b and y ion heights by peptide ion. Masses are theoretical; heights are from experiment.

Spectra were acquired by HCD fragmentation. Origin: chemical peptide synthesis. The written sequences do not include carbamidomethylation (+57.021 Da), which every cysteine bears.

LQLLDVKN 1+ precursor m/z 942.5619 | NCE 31
242.150	100	b2
261.156	40	y2
355.234	68	b3
360.224	17	y3
468.318	10	b4
475.251	22	y4
583.345	37	b5
682.413	11	b6
701.419	14	y6

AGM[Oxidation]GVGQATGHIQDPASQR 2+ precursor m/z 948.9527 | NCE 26
175.119	4	y1
390.210	3	y3
432.191	3	b5
489.213	2	b6
558.299	100	y5
617.271	3	b7
673.326	12	y6
688.308	4	b8
733.361	15	y14^2
782.895	2	y15^2
789.356	3	b9
801.385	16	y7
811.406	4	y16^2
884.923	4	y17^2
914.469	11	y8
983.436	10	b11
1051.528	7	y9
1096.520	11	b12
1108.549	9	y10
1209.597	10	y11
1224.579	8	b13
1280.634	8	y12
1339.606	50	b14
1465.714	4	y14

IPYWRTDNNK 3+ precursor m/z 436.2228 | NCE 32
147.113	21	y1
211.144	5	b2
261.156	11	y2
374.191	2	y6^2
375.199	18	y3
467.230	44	y7^2
490.226	3	y4
548.762	94	y8^2
580.778	4	b9^2
591.273	5	y5
597.289	100	y9^2
747.374	9	y6
933.454	40	y7
1096.517	16	y8

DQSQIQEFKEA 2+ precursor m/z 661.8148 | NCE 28
219.098	9	y2
244.093	100	b2
312.155	1	y5^2
331.125	19	b3
347.193	52	y3
432.727	1	y7^2
459.183	25	b4
494.261	31	y4
496.756	1	y8^2
540.272	4	y9^2
552.770	1	b9^2
572.267	29	b5
604.301	1	y10^2
617.291	5	b10^2
623.304	28	y5
700.326	5	b6
751.362	39	y6
829.369	10	b7
864.446	35	y7
976.437	13	b8
992.505	15	y8
1079.537	67	y9

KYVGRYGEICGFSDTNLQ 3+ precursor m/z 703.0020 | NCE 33
147.076	100	y1
260.160	23	y2
292.166	4	b2
374.203	1	y3
391.234	4	b3
448.255	1	b4
477.246	3	b8^2
533.788	3	b9^2
604.357	3	b5
613.803	5	b10^2
642.314	12	b11^2
677.310	1	y6
715.848	11	b12^2
759.364	7	b13^2
767.420	2	b6
816.877	15	b14^2
824.441	2	b7
858.886	5	y15^2
867.401	5	b15^2
908.420	1	y16^2
924.423	11	b16^2
953.484	6	b8
980.965	2	b17^2
1066.568	4	b9
1226.599	1	b10
1283.620	1	b11

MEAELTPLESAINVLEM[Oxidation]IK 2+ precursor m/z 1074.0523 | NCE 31
147.113	13	y1
261.090	46	b2
332.127	49	b3
407.232	8	y3
461.170	37	b4
536.275	16	y4
574.254	13	b5
649.359	24	y5
675.302	19	b6
736.905	7	y13^2
748.427	6	y6
862.470	26	y7
975.554	15	y8
1046.591	11	y9
1133.623	23	y10
1262.666	21	y11
1375.750	7	y12
1472.803	100	y13
1573.851	23	y14

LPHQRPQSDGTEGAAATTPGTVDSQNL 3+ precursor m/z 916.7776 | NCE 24
132.102	2	y1
246.145	31	y2
374.203	7	y3
461.235	4	y4
472.757	2	b8^2
530.270	4	b9^2
576.262	6	y5
609.305	2	b11^2
632.363	4	b5
673.826	9	b12^2
675.331	4	y6
702.337	8	b13^2
737.855	31	b14^2
773.374	43	b15^2
808.892	51	b16^2
833.400	2	y8
859.416	48	b17^2
909.940	100	b18^2
930.453	83	y9
958.466	2	b19^2
986.977	4	b20^2
1031.500	17	y10
1037.501	19	b21^2
1059.533	7	b9
1087.035	35	b22^2
1132.548	5	y11
1144.549	23	b23^2
1188.065	14	b24^2
1203.585	5	y12
1252.094	31	b25^2
1274.622	2	y13
1309.115	4	b26^2
1346.645	3	b12
1474.703	3	b14
1545.740	2	b15
1818.873	3	b18

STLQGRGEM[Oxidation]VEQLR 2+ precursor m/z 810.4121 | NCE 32
175.119	100	y1
189.087	12	b2
288.203	13	y2
416.262	58	y3
545.304	18	y4
643.352	25	b6
644.373	19	y5
791.408	16	y6
829.416	45	b8
977.472	23	y8
1204.563	14	b11

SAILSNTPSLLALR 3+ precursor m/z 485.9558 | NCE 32
159.076	100	b2
175.119	71	y1
272.160	30	b3
288.203	27	y2
359.240	67	y3
385.245	18	b4
385.250	18	y7^2
435.774	5	y8^2
472.324	75	y4
585.408	34	y5
672.440	55	y6
769.493	60	y7
1071.616	5	y10

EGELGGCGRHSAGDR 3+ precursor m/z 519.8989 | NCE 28
175.119	5	y1
187.071	6	b2
316.114	10	b3
321.651	1	y6^2
347.167	1	y3
418.204	3	y4
428.213	4	y8^2
429.198	1	b4
486.219	1	b5
505.237	5	y5
508.228	17	y9^2
527.230	1	b10^2
536.739	21	y10^2
565.249	100	y11^2
570.746	1	b11^2
621.791	35	y12^2
642.295	2	y6
686.313	14	y13^2
714.823	9	y14^2

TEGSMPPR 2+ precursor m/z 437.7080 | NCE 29
175.119	18	y1
231.098	25	b2
272.172	4	y2
369.224	33	y3
500.265	5	y4
587.297	13	y5
644.318	100	y6
773.361	5	y7

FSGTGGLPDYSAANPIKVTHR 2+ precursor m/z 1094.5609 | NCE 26
175.119	19	y1
312.178	8	y2
413.226	41	y3
507.220	7	b6
512.294	21	y4
620.304	29	b7
640.389	16	y5
678.873	7	y12^2
784.913	75	y14^2
832.384	19	b9
841.455	11	y15^2
850.526	27	y7
898.476	17	y17^2
949.000	7	y18^2
964.569	20	y8
977.511	22	y19^2
995.447	7	b10
1035.606	13	y9
1106.643	18	y10
1193.675	21	y11
1356.738	28	y12
1548.733	7	b16
1568.818	100	y14
1775.896	11	b18